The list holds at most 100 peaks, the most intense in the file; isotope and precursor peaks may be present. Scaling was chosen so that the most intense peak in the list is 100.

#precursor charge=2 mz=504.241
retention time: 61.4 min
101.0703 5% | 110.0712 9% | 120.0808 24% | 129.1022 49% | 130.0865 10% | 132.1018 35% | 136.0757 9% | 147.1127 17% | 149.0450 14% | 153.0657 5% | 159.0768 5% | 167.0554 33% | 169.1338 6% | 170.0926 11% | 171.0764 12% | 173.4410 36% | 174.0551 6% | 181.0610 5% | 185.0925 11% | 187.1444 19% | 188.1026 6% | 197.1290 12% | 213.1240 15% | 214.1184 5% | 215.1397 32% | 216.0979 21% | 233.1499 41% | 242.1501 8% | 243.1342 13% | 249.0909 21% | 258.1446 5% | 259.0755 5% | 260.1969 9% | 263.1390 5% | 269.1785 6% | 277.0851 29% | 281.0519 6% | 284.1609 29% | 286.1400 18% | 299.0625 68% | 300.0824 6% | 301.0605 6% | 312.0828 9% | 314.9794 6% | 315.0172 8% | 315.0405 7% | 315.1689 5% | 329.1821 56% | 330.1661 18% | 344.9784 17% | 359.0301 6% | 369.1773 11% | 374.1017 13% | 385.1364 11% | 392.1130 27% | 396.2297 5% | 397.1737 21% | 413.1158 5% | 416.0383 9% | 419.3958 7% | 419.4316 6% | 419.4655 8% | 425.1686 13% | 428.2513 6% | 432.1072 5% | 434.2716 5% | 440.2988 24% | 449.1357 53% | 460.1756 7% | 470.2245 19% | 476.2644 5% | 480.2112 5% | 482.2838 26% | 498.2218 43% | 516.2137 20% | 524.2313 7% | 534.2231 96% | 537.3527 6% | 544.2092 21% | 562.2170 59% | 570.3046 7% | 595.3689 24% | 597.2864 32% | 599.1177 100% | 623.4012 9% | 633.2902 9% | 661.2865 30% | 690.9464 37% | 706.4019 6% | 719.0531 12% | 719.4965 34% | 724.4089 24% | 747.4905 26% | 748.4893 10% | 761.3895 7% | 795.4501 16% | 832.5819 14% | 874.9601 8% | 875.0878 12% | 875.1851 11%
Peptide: M(ox)EDGLVNTI [confident]
PTMs: oxidation on M1
Formula: C41H70N10O17S
Explained intensity: 37%
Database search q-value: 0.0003
Source protein: Atrial natriuretic peptide receptor 1 (NPR1, P16066)
Organism: Homo sapiens
Order not shown by the fragments: M1-E2
Fragment annotation:
y1+	132.1018
y2-H2O+	215.1397
y2+	233.1499
a2+	249.0909
b2-H2O+	259.0755
b2+	277.0851
int DGL	286.1400
int VNT	315.1689
y3-H2O+	329.1821
y3-NH3+	330.1661
b3-H2O+	374.1017
b4-CH4SO+	385.1364
b3+	392.1130
y4-H2O+	428.2513
b4+	449.1357
b5-CH4SO+	498.2218
a5+	534.2231
b5-H2O+	544.2092
b5+	562.2170
b6-CH4SO+	597.2864
a6+	633.2902
b6+	661.2865

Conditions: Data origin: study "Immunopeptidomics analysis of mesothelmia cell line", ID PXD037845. The specimen is from Homo sapiens. The samples were not digested with a protease. MS/MS acquired on Orbitrap Fusion.